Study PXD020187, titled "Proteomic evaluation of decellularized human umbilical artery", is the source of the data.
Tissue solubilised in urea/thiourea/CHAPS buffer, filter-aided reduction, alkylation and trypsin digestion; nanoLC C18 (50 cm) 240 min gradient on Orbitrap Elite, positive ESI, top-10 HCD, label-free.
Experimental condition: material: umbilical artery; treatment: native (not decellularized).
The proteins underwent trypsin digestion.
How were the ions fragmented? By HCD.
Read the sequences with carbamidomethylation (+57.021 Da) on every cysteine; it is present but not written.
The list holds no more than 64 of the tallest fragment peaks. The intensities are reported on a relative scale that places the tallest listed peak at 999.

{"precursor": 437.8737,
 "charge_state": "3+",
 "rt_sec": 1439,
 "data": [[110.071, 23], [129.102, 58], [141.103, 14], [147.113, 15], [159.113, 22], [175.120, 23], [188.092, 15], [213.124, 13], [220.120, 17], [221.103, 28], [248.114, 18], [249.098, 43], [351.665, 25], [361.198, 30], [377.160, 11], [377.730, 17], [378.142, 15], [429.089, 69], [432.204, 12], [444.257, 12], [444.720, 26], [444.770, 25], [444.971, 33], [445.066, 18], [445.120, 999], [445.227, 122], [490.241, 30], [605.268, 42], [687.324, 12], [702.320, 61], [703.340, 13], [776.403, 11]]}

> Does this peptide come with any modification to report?
Nope.

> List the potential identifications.
QHESKPDEWR - 99%

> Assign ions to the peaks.
175.120 y1+
361.198 y2+
490.241 y3+
605.268 y4+
702.320 y5+
351.665 y5++
248.114 b2-H2O+
249.098 b2-NH3+
377.160 b3-H2O+
378.142 b3-NH3+
110.071 immonium H